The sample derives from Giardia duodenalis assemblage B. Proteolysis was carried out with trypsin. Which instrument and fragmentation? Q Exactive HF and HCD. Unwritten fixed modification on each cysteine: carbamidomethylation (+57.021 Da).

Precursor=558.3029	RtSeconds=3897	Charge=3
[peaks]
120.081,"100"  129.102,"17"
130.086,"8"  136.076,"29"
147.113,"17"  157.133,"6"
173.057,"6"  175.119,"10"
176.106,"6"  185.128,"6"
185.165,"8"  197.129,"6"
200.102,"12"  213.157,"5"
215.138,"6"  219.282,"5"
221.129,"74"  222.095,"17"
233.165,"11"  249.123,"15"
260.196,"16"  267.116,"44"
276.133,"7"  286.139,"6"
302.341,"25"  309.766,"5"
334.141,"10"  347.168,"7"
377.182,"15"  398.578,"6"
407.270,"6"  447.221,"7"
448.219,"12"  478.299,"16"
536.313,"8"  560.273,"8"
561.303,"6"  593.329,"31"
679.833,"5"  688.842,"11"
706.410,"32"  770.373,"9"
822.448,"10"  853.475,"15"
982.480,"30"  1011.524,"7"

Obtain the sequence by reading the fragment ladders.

The precursor's neutral mass is 1671.887 Da, given m/z 558.3029 and charge 3+.

The y ions, taken from the C-terminus, build up from water plus a proton (19.018):
y1 147.113: +128.095 = K
y2 260.196: +113.083 = L/I
y3 407.270: +147.074 = F
y4 478.299: +71.029 = A
y5 593.329: +115.030 = D
y6 706.410: +113.081 = L/I
y7 853.475: +147.065 = F
Last y -> MH+ (whole peptide): 819.42 = a stretch that the mass alone does not identify

b series (read from the N-terminus; start 1.007, a proton):
b2 249.123: +248.116 = maybe F + T; order not shown
b3 377.182: +128.059 = Q
b4 448.219: +71.037 = A
b5 561.303: +113.084 = L/I

From b 561.303, y 853.475 and the neutral mass: 259.12 = maybe K + M; order not shown

Combined: [gap 248.116]QAL[gap 259.12]FLDAFLK. These steps give only the mass of each gap. Any L could be I.

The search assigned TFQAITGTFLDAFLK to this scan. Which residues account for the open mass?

248.116: TF, 248.116 by calculation
259.12: TGT, 259.117 by calculation
Total: 1671.887 Da calculated, 1671.887 Da from the precursor.

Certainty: 99%
Assignments:
y(1)	147.11
y(2)	260.20
y(3)	407.27
y(4)	478.30
y(5)	593.33
y(6)	706.41
y(7)	853.48
b(2)	249.12
b(3)	377.18
b(4)	448.22
b(5)	561.30
y(1)-H2O	129.10
y(1)-NH3	130.09
a(2)	221.13
int AI-CO	157.13
int AI	185.13
int IT-H2O	197.13
int QA	200.10
int IT	215.14
int FQ	276.13
int DAF	334.14
int FLDA	447.22
imm F	120.08